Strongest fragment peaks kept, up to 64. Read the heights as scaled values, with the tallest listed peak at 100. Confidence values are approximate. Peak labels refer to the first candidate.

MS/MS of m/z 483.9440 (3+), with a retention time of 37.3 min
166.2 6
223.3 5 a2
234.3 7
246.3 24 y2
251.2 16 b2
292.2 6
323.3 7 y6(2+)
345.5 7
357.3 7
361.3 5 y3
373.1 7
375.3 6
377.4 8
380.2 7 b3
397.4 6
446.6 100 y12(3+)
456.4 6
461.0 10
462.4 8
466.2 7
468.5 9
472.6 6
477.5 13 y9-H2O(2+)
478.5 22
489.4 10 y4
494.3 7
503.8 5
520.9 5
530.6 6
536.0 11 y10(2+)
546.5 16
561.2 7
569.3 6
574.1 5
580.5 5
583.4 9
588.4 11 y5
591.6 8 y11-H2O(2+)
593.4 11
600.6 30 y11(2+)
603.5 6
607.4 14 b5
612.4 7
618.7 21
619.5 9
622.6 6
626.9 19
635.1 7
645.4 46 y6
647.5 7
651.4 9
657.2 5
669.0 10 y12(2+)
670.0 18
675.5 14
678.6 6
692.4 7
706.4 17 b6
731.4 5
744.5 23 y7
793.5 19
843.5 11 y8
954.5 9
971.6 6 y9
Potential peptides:
* IHEVQVVGVKDAR 0.99
Elemental formula: C63H108N20O19
Calculated mass: 1448.8100 Da
Error: +0.1 ppm
Cleavages seen: 11 of 12
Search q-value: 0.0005
Protein's organism: Pogona vitticeps
Precursor neutral mass: 1448.810 Da

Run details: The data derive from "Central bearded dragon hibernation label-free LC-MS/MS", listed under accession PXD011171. Origin (species): Pogona vitticeps. Proteolysis: trypsin. Data acquired on Orbitrap Fusion Lumos. Fragment tolerance: 0.5 m/z.